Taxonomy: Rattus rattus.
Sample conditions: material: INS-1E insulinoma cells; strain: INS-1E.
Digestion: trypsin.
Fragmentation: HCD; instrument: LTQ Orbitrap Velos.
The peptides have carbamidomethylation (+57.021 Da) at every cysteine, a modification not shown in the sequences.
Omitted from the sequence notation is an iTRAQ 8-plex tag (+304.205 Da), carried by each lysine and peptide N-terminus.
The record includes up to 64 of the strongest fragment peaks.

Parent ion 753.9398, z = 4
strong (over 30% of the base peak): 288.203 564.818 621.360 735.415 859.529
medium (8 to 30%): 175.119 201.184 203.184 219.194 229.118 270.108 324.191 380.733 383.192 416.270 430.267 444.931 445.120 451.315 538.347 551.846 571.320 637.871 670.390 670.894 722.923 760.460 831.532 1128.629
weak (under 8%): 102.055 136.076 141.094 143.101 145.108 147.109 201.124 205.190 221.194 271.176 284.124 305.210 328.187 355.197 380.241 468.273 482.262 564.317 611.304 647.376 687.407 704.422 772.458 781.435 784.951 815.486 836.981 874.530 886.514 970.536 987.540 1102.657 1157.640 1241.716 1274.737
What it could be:
  ARDIVPGDIVEVAVGDKVPADLR (about even)
  ARDIVPGDIVEVAVGDKVPADIR (about even)
Neutral mass: 3011.730 Da
Labelled peaks for the leading candidate: 102.06 (imm E), 175.12 (y1+), 201.12 (int. DI-CO), 229.12 (int. DI), 270.11 (int. PGD), 271.18 (y2-NH3+), 284.12 (int. PAD), 288.20 (y2+), 305.21 (intact tag), 324.19 (b3++), 328.19 (int. DIV), 380.73 (b4++), 383.19 (int. PGDI), 430.27 (b5++), 482.26 (int. PGDIV), 551.85 (y7++), 564.82 (b8++), 571.32 (y5+), 611.30 (int. PGDIVE), 621.36 (b9++), 637.87 (y9++), 647.38 (b3+), 670.39 (y6+), 670.89 (b10++), 687.41 (y10++), 704.42 (int. VGDK), 722.92 (y11++), 735.42 (b11++), 760.46 (b4+), 772.46 (y12++), 784.95 (b12++), 831.53 (a5+), 836.98 (y13++), 859.53 (b5+), 886.51 (y14++), 1128.63 (b8+), 1241.72 (b9+), 1274.74 (y9+)